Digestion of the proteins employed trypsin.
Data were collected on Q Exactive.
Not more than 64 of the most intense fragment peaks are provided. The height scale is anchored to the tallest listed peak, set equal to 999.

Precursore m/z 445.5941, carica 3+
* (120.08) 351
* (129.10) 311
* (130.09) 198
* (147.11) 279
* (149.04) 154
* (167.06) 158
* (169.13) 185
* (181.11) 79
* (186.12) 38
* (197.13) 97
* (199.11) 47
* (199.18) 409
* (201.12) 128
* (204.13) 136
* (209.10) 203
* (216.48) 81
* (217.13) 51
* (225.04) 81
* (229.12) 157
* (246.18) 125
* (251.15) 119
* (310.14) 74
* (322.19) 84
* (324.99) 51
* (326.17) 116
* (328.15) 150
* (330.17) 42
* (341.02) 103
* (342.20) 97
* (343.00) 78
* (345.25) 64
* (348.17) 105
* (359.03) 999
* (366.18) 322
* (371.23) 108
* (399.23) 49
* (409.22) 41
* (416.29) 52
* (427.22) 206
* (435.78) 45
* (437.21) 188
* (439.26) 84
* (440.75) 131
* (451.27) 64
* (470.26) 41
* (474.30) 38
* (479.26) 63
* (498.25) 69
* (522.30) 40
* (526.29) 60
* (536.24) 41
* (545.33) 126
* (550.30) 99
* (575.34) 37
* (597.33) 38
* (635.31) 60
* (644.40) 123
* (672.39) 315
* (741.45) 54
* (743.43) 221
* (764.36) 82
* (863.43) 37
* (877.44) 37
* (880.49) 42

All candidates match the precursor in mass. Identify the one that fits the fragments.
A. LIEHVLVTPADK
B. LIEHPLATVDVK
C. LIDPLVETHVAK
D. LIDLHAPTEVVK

The peptide is LIDLHAPTEVVK (D). Matched fragment ions of the b and y series: 2 for A, 3 for B, 3 for C and 10 for D.

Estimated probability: 98%
Fragment matches: 147.11 = y1 | 246.18 = y2 | 345.25 = y3 | 474.30 = y4 | 575.34 = y5 | 672.39 = y6 | 743.43 = y7 | 880.49 = y8 | 440.75 = y8++ | 342.20 = b3 | 129.10 = y1-H2O | 130.09 = y1-NH3 | 199.18 = a2 | 310.14 = int PTE-H2O | 322.19 = int LHA | 328.15 = int PTE | 330.17 = int TEV | 366.18 = int DLH | 427.22 = int PTEV | 437.21 = int DLHA | 479.26 = int IDLH | 526.29 = int PTEVV